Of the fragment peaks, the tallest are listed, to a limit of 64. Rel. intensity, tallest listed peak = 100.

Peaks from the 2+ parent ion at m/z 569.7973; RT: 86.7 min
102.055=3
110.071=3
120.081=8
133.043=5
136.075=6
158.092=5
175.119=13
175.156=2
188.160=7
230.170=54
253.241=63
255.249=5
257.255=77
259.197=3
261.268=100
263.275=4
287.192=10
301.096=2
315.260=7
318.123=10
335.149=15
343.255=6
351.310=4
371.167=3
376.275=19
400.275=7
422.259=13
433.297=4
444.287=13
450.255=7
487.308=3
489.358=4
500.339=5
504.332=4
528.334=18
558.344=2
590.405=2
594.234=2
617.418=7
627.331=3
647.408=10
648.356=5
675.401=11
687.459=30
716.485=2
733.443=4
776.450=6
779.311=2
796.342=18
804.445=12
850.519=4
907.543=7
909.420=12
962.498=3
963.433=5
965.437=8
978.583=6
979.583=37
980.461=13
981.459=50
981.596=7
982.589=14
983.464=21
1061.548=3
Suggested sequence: (tmt)-LGQFEC(cam)R
Chance of being right: 0.99
Modified residues: a TMT 6/10/11-plex tag on the N-terminus and carbamidomethylation on C6 | Elemental formula: C46[13C]4H80N13[15N]O14S | Precursor mass error: -0.3 ppm | Explained intensity: 26% | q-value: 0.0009 | Protein: Heparan sulfate proteoglycan 2 (Perlecan) (MGAL_10B082162, A0A8B6H9R0) | Residues the ladder does not order: none
Fragment matches:
102.055=3 (Imm-E)
110.071=3 (?)
120.081=8 (Imm-F)
133.043=5 (Imm-C(cam))
136.075=6 (?)
158.092=5 (y1-17)
175.119=13 (y1)
175.156=2 (?)
188.160=7 (?)
230.170=54 (cleaved tag)
253.241=63 (?)
255.249=5 (?)
257.255=77 (?)
259.197=3 (?)
261.268=100 (?)
263.275=4 (?)
287.192=10 (?)
301.096=2 (?)
315.260=7 (a1)
318.123=10 (y2-17)
335.149=15 (y2)
343.255=6 (b1)
351.310=4 (?)
371.167=3 (?)
376.275=19 (?)
400.275=7 (b2)
422.259=13 (?)
433.297=4 (?)
444.287=13 (?)
450.255=7 (?)
487.308=3 (?)
489.358=4 (?)
500.339=5 (a3)
504.332=4 (?)
528.334=18 (b3)
558.344=2 (?)
590.405=2 (?)
594.234=2 (y4-17)
617.418=7 (?)
627.331=3 (?)
647.408=10 (a4)
648.356=5 (?)
675.401=11 (b4)
687.459=30 (?)
716.485=2 (?)
733.443=4 (?)
776.450=6 (a5)
779.311=2 (y6-17)
796.342=18 (y6)
804.445=12 (b5)
850.519=4 (?)
907.543=7 (?)
909.420=12 (?)
962.498=3 (?)
963.433=5 (?)
965.437=8 (?)
978.583=6 (?)
979.583=37 (?)
980.461=13 (?)
981.459=50 (?)
981.596=7 (?)
982.589=14 (?)
983.464=21 (?)
1061.548=3 (?)

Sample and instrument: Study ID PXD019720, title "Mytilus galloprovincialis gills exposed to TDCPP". Sample origin: Mytilus galloprovincialis. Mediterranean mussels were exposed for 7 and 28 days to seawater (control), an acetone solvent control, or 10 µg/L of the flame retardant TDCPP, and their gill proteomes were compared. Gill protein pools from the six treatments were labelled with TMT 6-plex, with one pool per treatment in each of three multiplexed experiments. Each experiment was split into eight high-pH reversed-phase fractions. Experimental condition: run type: fraction series; material: gills; mixed conditions: control, solvent control (acetone) and TDCPP 10 µg/L at 7 and 28 days; extract: high pH reversed-phase peptide fraction; fraction: fraction 5. The enzyme used for digestion was trypsin. Mass spectrometer used: LTQ Orbitrap Elite.